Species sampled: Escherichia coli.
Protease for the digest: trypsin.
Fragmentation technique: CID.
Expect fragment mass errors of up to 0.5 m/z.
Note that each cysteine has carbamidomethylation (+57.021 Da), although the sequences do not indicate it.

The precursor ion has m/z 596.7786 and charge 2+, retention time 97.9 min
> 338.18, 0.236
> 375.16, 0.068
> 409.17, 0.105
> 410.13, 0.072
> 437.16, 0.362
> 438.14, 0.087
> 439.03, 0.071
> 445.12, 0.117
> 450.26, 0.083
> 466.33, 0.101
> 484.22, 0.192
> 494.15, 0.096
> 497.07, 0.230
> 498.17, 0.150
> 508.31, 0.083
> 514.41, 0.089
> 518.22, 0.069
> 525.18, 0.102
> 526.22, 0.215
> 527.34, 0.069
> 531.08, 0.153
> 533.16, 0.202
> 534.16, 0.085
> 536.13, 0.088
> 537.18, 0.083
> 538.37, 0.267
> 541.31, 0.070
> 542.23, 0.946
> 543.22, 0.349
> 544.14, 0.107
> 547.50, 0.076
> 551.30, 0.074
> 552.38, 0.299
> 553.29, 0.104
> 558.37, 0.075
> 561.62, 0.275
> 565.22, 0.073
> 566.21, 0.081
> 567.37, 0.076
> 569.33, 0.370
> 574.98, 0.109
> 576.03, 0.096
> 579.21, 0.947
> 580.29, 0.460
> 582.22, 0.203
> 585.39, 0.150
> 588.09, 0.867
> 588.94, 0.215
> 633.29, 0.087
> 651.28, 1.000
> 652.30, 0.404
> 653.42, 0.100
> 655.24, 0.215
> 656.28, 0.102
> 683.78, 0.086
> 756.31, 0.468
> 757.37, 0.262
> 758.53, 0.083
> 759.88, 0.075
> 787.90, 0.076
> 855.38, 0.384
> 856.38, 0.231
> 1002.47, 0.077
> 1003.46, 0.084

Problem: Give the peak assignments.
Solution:
y3	338.18
a4	409.17
b4	437.16
b4 iso1	438.14
y5	542.23
y5 iso1	543.22
precursor-H2O^2	588.09
b6-H2O	633.29
b6	651.28
b6 iso1	652.30
y6	655.24
y6 iso1	656.28
y7	756.31
y7 iso1	757.37
b8	855.38
b8 iso1	856.38
b9	1002.47

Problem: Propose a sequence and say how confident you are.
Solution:
#1 GTDYTIGFFTA 0.98

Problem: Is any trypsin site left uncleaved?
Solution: Missed sites: 0.

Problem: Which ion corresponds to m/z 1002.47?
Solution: The m/z 1002.47 peak is b9, meaning the first 9 residues (GTDYTIGFF), charge 1+.